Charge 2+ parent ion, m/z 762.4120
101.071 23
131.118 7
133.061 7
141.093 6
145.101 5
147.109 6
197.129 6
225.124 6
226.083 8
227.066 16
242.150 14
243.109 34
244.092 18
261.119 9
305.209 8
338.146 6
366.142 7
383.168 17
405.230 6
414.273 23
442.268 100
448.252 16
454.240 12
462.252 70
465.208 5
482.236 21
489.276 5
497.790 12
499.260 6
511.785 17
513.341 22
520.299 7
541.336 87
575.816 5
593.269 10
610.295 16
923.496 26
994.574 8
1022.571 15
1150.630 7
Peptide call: [iTRAQ8plex]-HVPGGGNVQIQN
Estimated probability: 99%
Elemental formula: C58[13C]7H106N21[15N]O20
Share of listed intensity explained: 78%
Bonds covered: 8 of 11
Specificity: one end was not made by the enzyme
Residues the ladder does not order: P3-G6
Explained peaks:
101.071 23 Q immonium
131.118 7 n/a
133.061 7 y1
141.093 6 n/a
145.101 5 n/a
147.109 6 n/a
197.129 6 int(VP)
225.124 6 n/a
226.083 8 n/a
227.066 16 n/a
242.150 14 int(QI)
243.109 34 y2-H2O
244.092 18 y2-NH3
261.119 9 y2
305.209 8 cleaved tag
338.146 6 n/a
366.142 7 n/a
383.168 17 int(PGGGN)
405.230 6 b6^2
414.273 23 a1
442.268 100 b1
448.252 16 n/a
454.240 12 n/a
462.252 70 b7^2
465.208 5 n/a
482.236 21 int(PGGGNV)
489.276 5 n/a
497.790 12 n/a
499.260 6 n/a
511.785 17 b8^2
513.341 22 a2
520.299 7 n/a
541.336 87 b2
575.816 5 b9^2
593.269 10 n/a
610.295 16 n/a
923.496 26 b7
994.574 8 a8
1022.571 15 b8
1150.630 7 b9

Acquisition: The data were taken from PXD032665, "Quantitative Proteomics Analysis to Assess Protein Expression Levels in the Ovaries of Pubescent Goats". Biological source: Capra hircus. Recorded for this sample: strain: Anhui white goat; material: ovary; itraq mix: prepubertal and pubertal ovaries. The peptides come from proteins digested with trypsin. Measured on Q Exactive HF.